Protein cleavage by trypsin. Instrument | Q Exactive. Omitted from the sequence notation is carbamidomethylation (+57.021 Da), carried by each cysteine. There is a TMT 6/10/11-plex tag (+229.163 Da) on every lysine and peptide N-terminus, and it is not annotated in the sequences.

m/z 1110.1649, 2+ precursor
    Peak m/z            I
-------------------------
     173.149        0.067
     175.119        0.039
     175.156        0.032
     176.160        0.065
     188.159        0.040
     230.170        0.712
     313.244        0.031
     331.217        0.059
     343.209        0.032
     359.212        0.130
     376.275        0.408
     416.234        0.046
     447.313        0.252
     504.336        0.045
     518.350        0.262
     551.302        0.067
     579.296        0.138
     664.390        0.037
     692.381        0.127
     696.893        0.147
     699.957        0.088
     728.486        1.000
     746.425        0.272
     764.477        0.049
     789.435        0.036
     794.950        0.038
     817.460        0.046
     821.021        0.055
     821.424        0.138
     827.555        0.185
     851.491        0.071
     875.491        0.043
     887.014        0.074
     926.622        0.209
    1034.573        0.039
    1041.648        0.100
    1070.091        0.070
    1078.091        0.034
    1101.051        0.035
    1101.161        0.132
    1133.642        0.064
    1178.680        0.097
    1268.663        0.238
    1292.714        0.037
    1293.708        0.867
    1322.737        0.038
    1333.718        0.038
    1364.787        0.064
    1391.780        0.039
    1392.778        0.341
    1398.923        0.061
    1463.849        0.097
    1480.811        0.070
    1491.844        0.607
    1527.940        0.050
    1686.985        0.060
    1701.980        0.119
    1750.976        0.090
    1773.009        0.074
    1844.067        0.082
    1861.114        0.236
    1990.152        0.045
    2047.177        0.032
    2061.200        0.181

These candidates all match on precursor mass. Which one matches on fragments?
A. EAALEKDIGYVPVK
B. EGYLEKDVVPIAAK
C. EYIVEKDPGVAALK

B, EGYLEKDVVPIAAK. Matched b and y ions per candidate: 4 for A, 29 for B and 5 for C.

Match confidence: 99%
Assigned peaks: tag ion (230.170); a1 (331.217); b1 (359.212); y1 (376.275); b2 (416.234); y2 (447.313); y3 (518.350); a3 (551.302); b3 (579.296); a4 (664.390); b4 (692.381); b8²⁺ (696.893); y9²⁺ (699.957); y5 (728.486); b9²⁺ (746.425); y10²⁺ (764.477); b10²⁺ (794.950); y11²⁺ (821.021); b5 (821.424); y6 (827.555); b11²⁺ (851.491); b12²⁺ (887.014); y7 (926.622); y8 (1041.648); parent-H2O²⁺ (1101.161); b6 (1178.680); b7 (1293.708); a8 (1364.787); b8 (1392.778); a9 (1463.849); b9 (1491.844); y10 (1527.940); b11 (1701.980); b12 (1773.009); b13 (1844.067); y13 (1861.114)